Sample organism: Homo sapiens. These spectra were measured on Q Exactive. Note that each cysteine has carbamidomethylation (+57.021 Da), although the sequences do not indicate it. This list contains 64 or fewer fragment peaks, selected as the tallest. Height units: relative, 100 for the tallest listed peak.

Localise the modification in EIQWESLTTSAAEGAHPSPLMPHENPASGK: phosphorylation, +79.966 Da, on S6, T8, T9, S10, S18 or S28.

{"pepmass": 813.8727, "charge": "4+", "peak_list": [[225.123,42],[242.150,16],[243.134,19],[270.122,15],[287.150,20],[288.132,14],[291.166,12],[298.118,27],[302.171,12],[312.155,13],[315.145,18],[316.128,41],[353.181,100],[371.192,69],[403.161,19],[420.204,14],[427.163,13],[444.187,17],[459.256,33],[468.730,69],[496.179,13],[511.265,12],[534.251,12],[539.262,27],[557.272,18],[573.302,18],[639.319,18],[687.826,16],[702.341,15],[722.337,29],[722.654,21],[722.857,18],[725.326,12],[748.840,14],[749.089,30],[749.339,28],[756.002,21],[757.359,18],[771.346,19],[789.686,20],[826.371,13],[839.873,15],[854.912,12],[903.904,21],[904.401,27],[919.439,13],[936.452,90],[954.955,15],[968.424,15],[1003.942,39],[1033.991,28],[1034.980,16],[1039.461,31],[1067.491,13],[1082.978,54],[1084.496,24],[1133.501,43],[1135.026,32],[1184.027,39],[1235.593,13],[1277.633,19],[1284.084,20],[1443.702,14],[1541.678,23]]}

Ion(s) y19++ at 1003.942, y20++ at 1039.461 and y14 at 1541.678: match for S18, no match for S10. A fit to y19++ at 1003.942, y20++ at 1039.461 and y21++ at 1082.978 is obtained with S18 and not with T9. Looking at y19++ at 1003.942, y21++ at 1082.978 and y22++ at 1133.501, the match is with S18, not with T8. Site: S18. Peptide: EIQWESLTTSAAEGAHPS(+79.97)PLMPHENPASGK.

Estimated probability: 0.99
Peak labels: 291.166 (y3), 459.256 (y5), 573.302 (y6), 287.150 (y6++), 702.341 (y7), 420.204 (y8++), 936.452 (y9), 468.730 (y9++), 1067.491 (y10), 534.251 (y10++), 1277.633 (y12), 639.319 (y12++), 1541.678 (y14), 771.346 (y14++), 839.873 (y15++), 903.904 (y17++), 968.424 (y18++), 1003.942 (y19++), 1039.461 (y20++), 1082.978 (y21++), 1133.501 (y22++), 756.002 (y22+++), 1184.027 (y23++), 789.686 (y23+++), 1284.084 (y25++), 243.134 (b2), 371.192 (b3), 557.272 (b4), 1443.702 (y14-H3PO4), 854.912 (y17-H3PO4++), 954.955 (y19-H3PO4++), 1033.991 (y21-H3PO4++), 1135.026 (y23-H3PO4++), 225.123 (b2-H2O), 353.181 (b3-H2O), 539.262 (b4-H2O), 1084.496 (b20-H2O++), 242.150 (internal-IQ), 288.132 (internal-WE-CO), 298.118 (internal-WE-H2O), 302.171 (internal-SLT), 315.145 (internal-QW), 316.128 (internal-WE), 403.161 (internal-WES), 444.187 (internal-QWE), 904.401 (y17++ 13C)